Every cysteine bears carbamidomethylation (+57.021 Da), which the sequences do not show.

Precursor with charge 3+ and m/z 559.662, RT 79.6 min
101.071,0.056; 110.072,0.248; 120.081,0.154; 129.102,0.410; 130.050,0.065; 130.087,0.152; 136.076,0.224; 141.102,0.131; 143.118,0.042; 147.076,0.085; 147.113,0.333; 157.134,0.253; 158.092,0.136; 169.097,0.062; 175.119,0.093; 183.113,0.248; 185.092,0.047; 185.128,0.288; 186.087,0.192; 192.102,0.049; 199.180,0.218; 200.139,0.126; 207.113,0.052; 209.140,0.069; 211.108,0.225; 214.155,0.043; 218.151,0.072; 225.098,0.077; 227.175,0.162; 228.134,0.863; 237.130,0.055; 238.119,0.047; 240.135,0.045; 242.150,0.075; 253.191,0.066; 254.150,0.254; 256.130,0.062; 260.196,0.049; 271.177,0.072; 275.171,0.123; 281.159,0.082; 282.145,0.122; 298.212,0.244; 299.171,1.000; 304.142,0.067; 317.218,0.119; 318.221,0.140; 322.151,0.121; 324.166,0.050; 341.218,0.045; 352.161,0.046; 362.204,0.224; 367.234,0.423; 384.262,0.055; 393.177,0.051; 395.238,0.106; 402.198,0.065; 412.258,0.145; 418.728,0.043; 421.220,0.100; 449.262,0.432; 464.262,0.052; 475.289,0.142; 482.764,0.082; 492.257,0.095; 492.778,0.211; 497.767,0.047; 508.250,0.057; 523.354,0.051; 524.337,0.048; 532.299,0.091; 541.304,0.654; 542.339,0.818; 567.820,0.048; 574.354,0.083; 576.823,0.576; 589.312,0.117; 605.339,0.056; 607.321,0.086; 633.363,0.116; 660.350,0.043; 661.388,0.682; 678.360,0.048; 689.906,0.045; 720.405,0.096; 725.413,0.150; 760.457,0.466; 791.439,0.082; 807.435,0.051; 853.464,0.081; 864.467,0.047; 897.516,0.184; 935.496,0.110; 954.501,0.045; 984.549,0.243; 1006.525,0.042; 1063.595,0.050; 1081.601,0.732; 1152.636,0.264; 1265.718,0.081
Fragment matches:
m/z 110.072: imm. H
m/z 129.102: y1-H2O
m/z 130.087: y1-NH3
m/z 141.102: internal AP-CO
m/z 147.113: y1
m/z 157.134: internal AL-CO
m/z 158.092: internal NA-CO
m/z 169.097: internal AP
m/z 185.092: internal PS
m/z 185.128: internal AL
m/z 186.087: internal NA
m/z 199.180: internal LI-CO
m/z 200.139: a2
m/z 211.108: b2-NH3
m/z 218.151: y2
m/z 225.098: internal SH
m/z 227.175: internal LI
m/z 228.134: b2
m/z 238.119: internal APS-H2O
m/z 256.130: internal APS
m/z 271.177: a3
m/z 275.171: y3
m/z 281.159: b3-H2O
m/z 282.145: b3-NH3
m/z 298.212: internal ALI
m/z 299.171: b3
m/z 304.142: internal PSH-H2O
m/z 322.151: internal PSH
m/z 324.166: internal SHV
m/z 362.204: y4
m/z 384.262: a4
m/z 412.258: b4
m/z 421.220: internal PSHV
m/z 449.262: y9++
m/z 475.289: y5
m/z 492.778: y10++
m/z 508.250: internal PSHVS
m/z 532.299: y11-H2O++
m/z 541.304: y11++
m/z 567.820: y12-H2O++
m/z 574.354: y6
m/z 576.823: y12++
m/z 607.321: internal PSHVSV
m/z 633.363: y13++
m/z 661.388: y7
m/z 689.906: y14++
m/z 760.457: y8
m/z 897.516: y9
m/z 984.549: y10
m/z 1063.595: y11-H2O
m/z 1081.601: y11
m/z 1152.636: y12
m/z 1265.718: y13
Best candidate: INALIAPSHVSVISGAK, confident
Formula: C75H129N21O22 | Theoretical neutral mass: 1675.9621 Da | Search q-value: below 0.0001

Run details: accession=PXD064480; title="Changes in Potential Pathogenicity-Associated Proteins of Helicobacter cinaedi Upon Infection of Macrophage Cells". In terms of species, the sample is from Helicobacter cinaedi CCUG 18818 = ATCC BAA-847. Proteome of Helicobacter cinaedi strain BAA-847 was profiled under standard culture conditions and after 24 h infection of M1-type macrophages derived from donor blood, to find proteins linked to pathogenicity and foam cell formation. The proteins had been digested by trypsin. Acquisition instrument: Q Exactive HF.